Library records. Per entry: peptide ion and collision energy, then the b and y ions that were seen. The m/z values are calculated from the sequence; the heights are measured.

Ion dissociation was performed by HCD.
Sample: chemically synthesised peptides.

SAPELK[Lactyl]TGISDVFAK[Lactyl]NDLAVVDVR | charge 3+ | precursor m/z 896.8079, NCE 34
159.076(0.026) [b2];175.119(0.197) [y1];256.129(0.020) [b3];274.187(1.000) [y2];294.179(0.007) [y5++];385.172(0.051) [b4]
389.214(0.242) [y3];485.266(0.017) [b9++];488.283(0.241) [y4];498.256(0.083) [b5];587.351(0.275) [y5];600.833(0.032) [y10++]
658.388(0.426) [y6];698.372(0.141) [b6];771.472(0.347) [y7];799.420(0.050) [b7];856.441(0.044) [b8];886.499(0.312) [y8]
969.525(0.085) [b9];1000.542(0.649) [y9];1056.557(0.020) [b10];1171.584(0.083) [b11];1200.658(0.290) [y10];1270.652(0.069) [b12]
1271.695(0.280) [y11];1417.721(0.015) [b13];1418.764(0.151) [y12];1488.758(0.022) [b14];1517.832(0.019) [y13];1632.859(0.015) [y14]
1719.891(0.016) [y15]

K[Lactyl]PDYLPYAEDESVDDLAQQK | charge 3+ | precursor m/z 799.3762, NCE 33
147.113(0.443) [y1];298.176(0.245) [b2];474.267(0.268) [y4];576.266(0.185) [b4];587.351(0.259) [y5];689.350(1.000) [b5]
702.378(0.217) [y6];786.403(0.176) [b6];817.405(0.764) [y7];916.473(0.307) [y8];949.467(0.407) [b7];1003.505(0.365) [y9]
1020.504(0.234) [b8];1149.546(0.150) [b9];1264.573(0.119) [b10]

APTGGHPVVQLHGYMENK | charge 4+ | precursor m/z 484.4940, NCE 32
147.113(0.935) [y1];169.097(0.489) [b2];261.123(0.073) [y4++];261.127(0.073) [b6++];261.156(0.688) [y2];390.198(0.149) [y3]
439.695(0.202) [y7++];472.243(0.449) [y12+++];472.246(0.449) [b14+++];472.751(0.047) [b10++];521.239(0.156) [y4];521.247(0.156) [b6]
555.944(0.257) [y15+++];560.266(0.109) [y9++];589.626(1.000) [y16+++];597.823(0.073) [b12++];609.800(0.219) [y10++];621.977(0.216) [y17+++]
659.335(0.482) [y11++];684.302(0.127) [y5];707.861(0.555) [y12++];707.865(0.555) [b14++];741.324(0.798) [y6];776.390(0.086) [y13++]
878.383(0.101) [y7];991.467(0.181) [y8];1119.525(0.046) [y9];1218.594(0.024) [y10];1414.715(0.034) [y12];1414.723(0.034) [b14]

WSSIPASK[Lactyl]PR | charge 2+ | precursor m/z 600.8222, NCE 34
175.119(0.090) [y1];272.172(0.040) [y2];274.119(0.068) [b2];361.151(0.052) [b3];364.208(0.098) [y6++];559.320(0.041) [y4]
630.357(0.063) [y5];727.410(1.000) [y6];840.494(0.037) [y7];927.526(0.124) [y8];1014.558(0.100) [y9]

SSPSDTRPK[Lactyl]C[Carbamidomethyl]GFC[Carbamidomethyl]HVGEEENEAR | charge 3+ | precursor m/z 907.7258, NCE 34
175.071(0.050) [b2];175.119(0.115) [y1];246.156(0.206) [y2];489.242(0.088) [y4];585.263(0.078) [y10++];618.284(0.131) [y5]
731.332(0.054) [b7];747.327(0.112) [y6];876.369(0.104) [y7];933.391(1.000) [y8];1028.501(0.027) [b9];1032.459(0.448) [y9]
1169.518(0.182) [y10];1182.011(0.140) [y19++];1245.553(0.023) [b11]

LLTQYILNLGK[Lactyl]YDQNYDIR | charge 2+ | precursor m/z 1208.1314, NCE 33
175.119(0.370) [y1];227.175(0.259) [b2];288.203(1.000) [y2];328.223(0.116) [b3];403.230(0.099) [y3];456.282(0.069) [b4]
619.345(0.269) [b5];680.336(0.083) [y5];732.429(0.105) [b6];808.395(0.437) [y6];923.422(0.138) [y7];1086.485(0.214) [y8]
1286.601(0.188) [y9];1343.623(0.771) [y10];1456.707(0.226) [y11];1570.750(0.437) [y12];1683.834(0.429) [y13];1796.918(0.179) [y14]